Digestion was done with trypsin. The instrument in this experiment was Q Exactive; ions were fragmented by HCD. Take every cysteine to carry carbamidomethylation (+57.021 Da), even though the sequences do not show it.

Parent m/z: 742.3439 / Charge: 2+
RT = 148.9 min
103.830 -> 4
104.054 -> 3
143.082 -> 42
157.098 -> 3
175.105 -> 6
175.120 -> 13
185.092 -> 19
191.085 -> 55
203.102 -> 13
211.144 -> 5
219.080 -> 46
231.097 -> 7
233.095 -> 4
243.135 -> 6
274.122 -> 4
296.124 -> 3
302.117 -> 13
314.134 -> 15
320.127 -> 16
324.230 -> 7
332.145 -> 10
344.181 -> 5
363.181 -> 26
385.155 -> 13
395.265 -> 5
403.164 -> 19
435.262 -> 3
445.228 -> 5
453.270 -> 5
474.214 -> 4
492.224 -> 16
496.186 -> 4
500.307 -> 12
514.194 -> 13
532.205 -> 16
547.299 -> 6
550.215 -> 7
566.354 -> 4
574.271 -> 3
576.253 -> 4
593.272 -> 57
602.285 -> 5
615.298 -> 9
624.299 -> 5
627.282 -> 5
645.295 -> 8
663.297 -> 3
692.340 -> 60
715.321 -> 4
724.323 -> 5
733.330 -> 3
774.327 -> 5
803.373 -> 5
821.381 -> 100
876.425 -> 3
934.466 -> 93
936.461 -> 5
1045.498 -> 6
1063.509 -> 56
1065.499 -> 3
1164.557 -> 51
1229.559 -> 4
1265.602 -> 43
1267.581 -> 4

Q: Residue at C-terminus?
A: Arginine, i.e. R.

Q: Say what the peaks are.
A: y1 +R (175.120), y3 +GM (363.181), y4 +E (492.224), y5 +T (593.272), y6 +V (692.340), y7 +E (821.381), y8 +L (934.466), y9 +E (1063.509), y10 +T (1164.557), y11 +T (1265.602), b2 +SM (219.080), b3 +T (320.127), b5 +TE (550.215), b6 +L (663.297), y4-H2O (474.214), y7-H2O (803.373), y9-H2O (1045.498), y10-NH3²⁺ (574.271), y11-H2O²⁺ (624.299), b3-H2O (302.117), b4-H2O (403.164), b5-H2O (532.205), b6-H2O (645.295), b7-H2O (774.327), a2 (191.085), precursor-H2O²⁺ (733.330), TT-H2O internal (185.092), TT internal (203.102), TE internal (231.097), MT internal (233.095), EL internal (243.135), TTE-H2O internal (314.134), TTE internal (332.145), TEL internal (344.181), TTEL internal (445.228), imm. M (104.054)

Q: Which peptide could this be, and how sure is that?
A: SMTTELEVTEGMR
Confidence: 99%

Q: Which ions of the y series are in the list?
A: y1, y3, y4, y5, y6, y7, y8, y9, y10 and y11.

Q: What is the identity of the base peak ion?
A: Identity of m/z 821.381: y7 - the last 7 residues (EVTEGMR), charge 1+.

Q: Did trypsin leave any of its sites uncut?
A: Zero missed sites.